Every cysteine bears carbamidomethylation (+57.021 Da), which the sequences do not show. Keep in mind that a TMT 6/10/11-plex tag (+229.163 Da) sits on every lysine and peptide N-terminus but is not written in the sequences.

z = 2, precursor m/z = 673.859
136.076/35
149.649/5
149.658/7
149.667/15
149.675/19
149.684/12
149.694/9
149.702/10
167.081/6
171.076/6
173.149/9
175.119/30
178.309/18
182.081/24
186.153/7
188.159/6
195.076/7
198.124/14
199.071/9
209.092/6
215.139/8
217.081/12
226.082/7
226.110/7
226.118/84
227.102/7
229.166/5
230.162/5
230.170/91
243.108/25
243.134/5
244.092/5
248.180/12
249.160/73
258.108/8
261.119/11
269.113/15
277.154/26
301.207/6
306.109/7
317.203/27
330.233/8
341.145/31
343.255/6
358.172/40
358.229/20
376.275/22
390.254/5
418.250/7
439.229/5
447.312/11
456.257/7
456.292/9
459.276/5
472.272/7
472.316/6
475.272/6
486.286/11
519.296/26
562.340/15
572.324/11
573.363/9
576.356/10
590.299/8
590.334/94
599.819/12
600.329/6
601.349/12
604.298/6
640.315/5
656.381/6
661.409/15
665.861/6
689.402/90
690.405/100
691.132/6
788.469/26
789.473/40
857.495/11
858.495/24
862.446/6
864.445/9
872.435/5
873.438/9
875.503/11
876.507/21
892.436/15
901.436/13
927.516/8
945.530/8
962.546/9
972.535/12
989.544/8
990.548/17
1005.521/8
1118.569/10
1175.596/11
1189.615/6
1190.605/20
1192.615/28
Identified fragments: y(2)+ 261.119 | y(3)+ 358.172 | b(1)+ 317.203 | b(2)+ 418.250 | b(3)+ 519.296 | b(4)+ 590.334 | b(5)+ 689.402 | b(6)+ 788.469 | b(7)+ 875.503 | b(8)+ 989.544 | y(2)-H2O+ 243.108 | y(2)-NH3+ 244.092 | y(3)-NH3+ 341.145 | b(4)-H2O+ 572.324 | b(7)-H2O+ 857.495 | a(2)+ 390.254 | a(4)+ 562.340 | a(5)+ 661.409 | intact tag 230.170
First choice: STTAVVSNPQN
Probability correct: 99%
Calculated monoisotopic mass: 1345.7040 Da
Intensity explained: 33%
Precursor neutral mass: 1345.703 Da
Cleavage: one end was not made by the enzyme

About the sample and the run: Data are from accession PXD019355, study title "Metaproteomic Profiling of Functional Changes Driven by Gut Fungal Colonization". Origin (species): Mus musculus. Sample conditions: material: jejunal tissue. The peptides result from digestion with trypsin. Acquisition details: instrument Orbitrap Fusion Lumos, fragmentation HCD.